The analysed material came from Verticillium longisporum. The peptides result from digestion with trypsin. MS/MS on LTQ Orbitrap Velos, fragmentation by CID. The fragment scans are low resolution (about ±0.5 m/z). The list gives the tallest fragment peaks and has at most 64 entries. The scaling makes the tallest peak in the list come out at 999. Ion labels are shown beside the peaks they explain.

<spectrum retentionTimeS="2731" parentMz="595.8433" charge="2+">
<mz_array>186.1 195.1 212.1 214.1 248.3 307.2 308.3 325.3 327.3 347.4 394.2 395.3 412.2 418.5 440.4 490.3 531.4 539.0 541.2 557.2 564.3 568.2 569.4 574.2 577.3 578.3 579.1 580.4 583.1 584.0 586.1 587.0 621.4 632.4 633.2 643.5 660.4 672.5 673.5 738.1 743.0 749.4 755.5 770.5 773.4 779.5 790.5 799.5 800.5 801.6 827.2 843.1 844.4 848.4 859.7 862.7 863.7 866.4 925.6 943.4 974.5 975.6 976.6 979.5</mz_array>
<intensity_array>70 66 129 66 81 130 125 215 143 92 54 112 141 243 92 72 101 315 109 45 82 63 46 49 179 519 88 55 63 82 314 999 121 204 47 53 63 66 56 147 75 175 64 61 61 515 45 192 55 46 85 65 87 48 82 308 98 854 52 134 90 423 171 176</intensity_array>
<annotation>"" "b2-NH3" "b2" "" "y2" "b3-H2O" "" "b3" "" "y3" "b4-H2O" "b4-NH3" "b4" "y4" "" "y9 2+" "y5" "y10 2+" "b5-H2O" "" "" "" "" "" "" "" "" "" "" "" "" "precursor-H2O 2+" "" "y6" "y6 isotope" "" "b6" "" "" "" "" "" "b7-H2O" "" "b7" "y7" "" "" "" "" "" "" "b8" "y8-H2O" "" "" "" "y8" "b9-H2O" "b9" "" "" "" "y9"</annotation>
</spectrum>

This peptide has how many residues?
Peptide length = 11 residues.

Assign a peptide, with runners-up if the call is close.
  NPLSFTLAVTK (confident, 99%)

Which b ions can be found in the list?
b2, b3, b4, b6, b7, b8 and b9.

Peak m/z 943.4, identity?
The m/z 943.4 peak is b9, meaning the first 9 residues (NPLSFTLAV), charge 1+.

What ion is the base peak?
The ion precursor-H2O 2+ gives the peak at m/z 587.0; it corresponds to the whole peptide after loss of water.